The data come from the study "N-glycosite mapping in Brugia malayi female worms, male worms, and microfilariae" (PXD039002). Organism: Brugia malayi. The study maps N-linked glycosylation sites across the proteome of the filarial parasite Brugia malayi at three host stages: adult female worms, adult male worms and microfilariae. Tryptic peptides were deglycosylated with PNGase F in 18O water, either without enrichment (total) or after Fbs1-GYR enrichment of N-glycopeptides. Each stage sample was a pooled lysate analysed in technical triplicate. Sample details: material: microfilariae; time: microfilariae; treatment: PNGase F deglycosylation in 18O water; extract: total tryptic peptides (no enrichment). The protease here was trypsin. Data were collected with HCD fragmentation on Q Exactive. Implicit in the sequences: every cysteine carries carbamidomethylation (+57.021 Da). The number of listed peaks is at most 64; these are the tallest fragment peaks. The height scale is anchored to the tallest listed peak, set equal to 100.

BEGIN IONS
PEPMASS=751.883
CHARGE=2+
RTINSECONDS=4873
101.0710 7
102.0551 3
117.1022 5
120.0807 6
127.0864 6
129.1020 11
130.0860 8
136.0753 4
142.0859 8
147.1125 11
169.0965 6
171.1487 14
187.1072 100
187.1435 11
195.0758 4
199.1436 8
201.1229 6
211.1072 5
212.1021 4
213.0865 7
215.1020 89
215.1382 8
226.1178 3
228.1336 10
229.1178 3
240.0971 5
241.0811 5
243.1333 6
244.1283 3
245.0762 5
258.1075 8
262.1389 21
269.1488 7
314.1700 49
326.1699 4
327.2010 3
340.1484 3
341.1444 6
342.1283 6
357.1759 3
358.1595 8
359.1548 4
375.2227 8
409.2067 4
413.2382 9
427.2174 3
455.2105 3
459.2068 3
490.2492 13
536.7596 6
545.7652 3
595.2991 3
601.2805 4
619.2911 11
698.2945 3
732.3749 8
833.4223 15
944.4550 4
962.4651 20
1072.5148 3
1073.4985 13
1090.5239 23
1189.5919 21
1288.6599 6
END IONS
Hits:
#1 DVVVQETLEDIDK [0.99]
Elemental formula: C64H107N15O26; Protein match: Reticulocalbin-3 (Bma-calu-1, A0A4E9ETW3)
Ion assignments:
- a2, 187.1072
- b2, 215.1020
- b3, 314.1700
- y9, 1090.5239
- y10, 1189.5919
- y2, 262.1389
- y8, 962.4651
- y7, 833.4223
- internal-VV-CO, 171.1487
- y9-NH3, 1073.4985
- y4, 490.2492
- y1, 147.1125
- internal-TL-CO, 187.1435
- y1-H2O, 129.1020
- y5, 619.2911
- internal-VQ, 228.1336
- b4, 413.2382
- y6, 732.3749
- y1-NH3, 130.0860
- internal-LED, 358.1595
- internal-QE, 258.1075
- internal-VV, 199.1436
- y3, 375.2227
- internal-TL, 215.1382
- imm. Q, 101.0710
- internal-DI-CO, 201.1229
- internal-QET-H2O, 341.1444
- internal-LE, 243.1333
- y11, 1288.6599
- y9-H2O++, 536.7596
- internal-QE-H2O, 240.0971
- internal-ED, 245.0762
- y8-H2O, 944.4550
- y5-H2O, 601.2805
- internal-QET, 359.1548
- internal-LED-H2O, 340.1484
- internal-VQE, 357.1759
- imm. E, 102.0551
- y9-H2O, 1072.5148
- internal-VVQ, 327.2010
- y2-H2O, 244.1283
- y10++, 595.2991
- internal-TLED, 459.2068
- internal-DI, 229.1178
- y9++, 545.7652